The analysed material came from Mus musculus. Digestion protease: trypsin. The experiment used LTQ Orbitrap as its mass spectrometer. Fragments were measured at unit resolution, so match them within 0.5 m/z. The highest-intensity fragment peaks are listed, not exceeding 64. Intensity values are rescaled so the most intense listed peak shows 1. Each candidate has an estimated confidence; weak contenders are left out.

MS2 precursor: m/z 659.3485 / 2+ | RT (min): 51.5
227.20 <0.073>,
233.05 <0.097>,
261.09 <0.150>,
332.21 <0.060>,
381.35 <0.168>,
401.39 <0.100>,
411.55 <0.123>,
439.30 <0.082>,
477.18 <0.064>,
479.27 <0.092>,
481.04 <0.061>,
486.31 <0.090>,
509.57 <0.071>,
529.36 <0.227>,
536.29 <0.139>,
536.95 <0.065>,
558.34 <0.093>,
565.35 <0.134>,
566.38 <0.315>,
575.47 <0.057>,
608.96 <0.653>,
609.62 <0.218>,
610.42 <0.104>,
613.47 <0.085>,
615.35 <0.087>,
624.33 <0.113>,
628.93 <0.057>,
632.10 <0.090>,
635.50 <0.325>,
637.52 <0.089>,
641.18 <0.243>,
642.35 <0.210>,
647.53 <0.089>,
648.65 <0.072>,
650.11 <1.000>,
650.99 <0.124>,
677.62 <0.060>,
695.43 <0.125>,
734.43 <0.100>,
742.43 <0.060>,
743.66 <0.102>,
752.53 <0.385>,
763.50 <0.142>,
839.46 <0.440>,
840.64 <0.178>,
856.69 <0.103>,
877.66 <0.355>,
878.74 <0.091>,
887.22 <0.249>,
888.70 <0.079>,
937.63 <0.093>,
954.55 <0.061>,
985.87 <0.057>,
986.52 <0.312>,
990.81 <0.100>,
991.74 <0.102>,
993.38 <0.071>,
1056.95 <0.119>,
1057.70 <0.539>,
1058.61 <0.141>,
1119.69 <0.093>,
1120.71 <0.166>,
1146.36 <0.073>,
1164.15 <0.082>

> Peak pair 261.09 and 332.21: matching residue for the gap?
That is a gap of 71.12, so it matches alanine (A) (residue mass 71.04).

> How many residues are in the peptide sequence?
12 amino acid residues.

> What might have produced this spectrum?
FIAFSGEGQSLR[Label:13C(6)]
How sure: 0.99

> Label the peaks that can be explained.
650.11 -> parent-H2O++ | 1057.70 -> y10+ | 839.46 -> y8+ | 752.53 -> y7+ | 566.38 -> y5+ or b5+ | 986.52 -> y9+ | 529.36 -> y10++ | 840.64 -> y8+ isotope | 381.35 -> y3+ | 261.09 -> b2+ | 1058.61 -> y10+ isotope | 695.43 -> y6+ | 734.43 -> b7-H2O+ or y7-H2O+ | 937.63 -> b9+ | 1119.69 -> b11-H2O+ | 479.27 -> b4+ | 509.57 -> y4+ | 332.21 -> b3+

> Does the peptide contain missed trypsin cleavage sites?
No missed sites.

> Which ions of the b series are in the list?
b2, b3, b4 and b9.

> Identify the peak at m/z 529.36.
Assignment for m/z 529.36: y10++, i.e. the last 10 residues (AFSGEGQSLR), charge 2+.

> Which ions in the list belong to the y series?
y3, y4, y6, y7, y8, y9 and y10.